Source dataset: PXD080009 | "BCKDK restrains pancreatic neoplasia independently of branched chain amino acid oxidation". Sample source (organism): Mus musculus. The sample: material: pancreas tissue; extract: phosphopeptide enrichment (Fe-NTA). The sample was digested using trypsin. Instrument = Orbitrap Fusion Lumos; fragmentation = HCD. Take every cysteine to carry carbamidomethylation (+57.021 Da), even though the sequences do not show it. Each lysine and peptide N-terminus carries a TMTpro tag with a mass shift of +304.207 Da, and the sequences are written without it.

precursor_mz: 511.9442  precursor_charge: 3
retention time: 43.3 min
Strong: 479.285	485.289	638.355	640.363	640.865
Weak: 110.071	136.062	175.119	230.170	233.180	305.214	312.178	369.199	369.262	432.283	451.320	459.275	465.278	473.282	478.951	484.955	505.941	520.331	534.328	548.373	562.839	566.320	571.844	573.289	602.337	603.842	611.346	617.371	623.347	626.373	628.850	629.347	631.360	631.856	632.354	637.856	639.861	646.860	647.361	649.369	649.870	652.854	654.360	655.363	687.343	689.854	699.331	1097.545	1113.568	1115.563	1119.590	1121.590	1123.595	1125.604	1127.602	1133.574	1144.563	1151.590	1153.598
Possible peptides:
1. KGS[+79.9663]GFGHR, 99%
Modifications: phosphorylation on S3
Chemical formula: C52[13C]14H107N16[15N]4O19P
Error: -0.2 ppm
Backbone bonds with an ion: 5 of 7
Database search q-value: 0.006
Protein match: Gap junction beta-1 protein (Gjb1, P28230)
Position in protein: 231-238
Observed mass: 1532.811 Da
Matched peaks:
  110.071 imm(H)
  175.119 y1
  305.214 whole tag
  312.178 y2
  369.199 y3
  369.262 b1^2
  432.283 b3-H3PO4^2
  479.285 precursor-H3PO4^3
  505.941 precursor-H2O^3
  534.328 b5-H3PO4^2
  562.839 b6-H3PO4^2
  573.289 y5
  699.331 y7-H3PO4